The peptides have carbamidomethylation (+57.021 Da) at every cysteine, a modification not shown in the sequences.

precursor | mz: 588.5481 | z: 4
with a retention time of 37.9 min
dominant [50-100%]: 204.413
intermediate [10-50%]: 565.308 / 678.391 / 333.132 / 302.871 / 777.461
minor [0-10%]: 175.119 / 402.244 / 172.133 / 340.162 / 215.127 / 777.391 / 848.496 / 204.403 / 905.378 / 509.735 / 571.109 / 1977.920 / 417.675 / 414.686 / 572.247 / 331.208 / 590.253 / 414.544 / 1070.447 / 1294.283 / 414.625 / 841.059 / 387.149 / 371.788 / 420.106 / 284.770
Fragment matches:
175.119  y1
331.208  y3
402.244  y4
565.308  y5
678.391  y6
777.461  y7
848.496  y8
340.162  b3
590.253  b5
905.378  b8
572.247  b5-H2O
387.149  int(EEQ)
Leading candidate: (+26.02)-QGQYSPM(+15.99)AIEEQVAVIYAGVR [0.75]; else (+26.02)-QGQYSP(+15.99)MAIEEQVAVIYAGVR [0.10]
Positional isomers that this scan does not fully resolve.
Species: Mus musculus

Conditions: The sample was taken from Mus musculus. Co-immunoprecipitation proteomics from mouse hearts to examine interaction partners of BCKDH complex component DBT and of MCCA in wild type versus mitolnc-deficient mice. Specific antibody pull-downs are compared with IgG control pull-downs, with three biological replicates per group, each analysed as several runs. Sample details: genotype: wild type; treatment: anti-MCCA antibody pull-down. Protein digestion was performed with trypsin. Mass spectrometer Q Exactive, fragmentation HCD.